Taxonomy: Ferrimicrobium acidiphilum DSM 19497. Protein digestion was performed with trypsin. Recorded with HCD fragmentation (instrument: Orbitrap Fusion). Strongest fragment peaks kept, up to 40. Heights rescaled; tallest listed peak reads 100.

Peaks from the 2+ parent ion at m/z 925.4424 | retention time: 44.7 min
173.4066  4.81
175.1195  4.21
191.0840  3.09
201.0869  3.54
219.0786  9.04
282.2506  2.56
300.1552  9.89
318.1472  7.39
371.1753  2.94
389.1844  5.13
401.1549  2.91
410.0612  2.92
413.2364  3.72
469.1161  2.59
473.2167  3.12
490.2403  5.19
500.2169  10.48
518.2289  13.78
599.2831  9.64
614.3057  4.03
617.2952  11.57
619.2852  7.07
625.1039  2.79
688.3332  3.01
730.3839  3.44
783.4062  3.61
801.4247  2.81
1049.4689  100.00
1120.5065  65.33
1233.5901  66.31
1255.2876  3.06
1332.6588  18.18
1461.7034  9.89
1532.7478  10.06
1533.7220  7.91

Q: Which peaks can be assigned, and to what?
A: 175.1195: y1 +R, 490.2403: y3 +WE, 619.2852: y4 +E, 1049.4689: y8, 1120.5065: y9 +A, 1233.5901: y10 +I, 1332.6588: y11 +V, 1461.7034: y12 +E, 1532.7478: y13 +A, 219.0786: b2 +SM, 318.1472: b3 +V, 389.1844: b4 +A, 518.2289: b5 +E, 617.2952: b6 +V, 730.3839: b7 +I, 801.4247: b8 +A, 473.2167: y3-NH3, 371.1753: b4-H2O, 500.2169: b5-H2O, 599.2831: b6-H2O, 783.4062: b8-H2O, 191.0840: a2, 201.0869: int(AE), 300.1552: int(VAE), 413.2364: int(AEVI)

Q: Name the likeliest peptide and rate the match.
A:
#1 SMVAEVIAPFADEWER: very strong, 99%

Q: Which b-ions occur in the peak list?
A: b2, b3, b4, b5, b6, b7 and b8.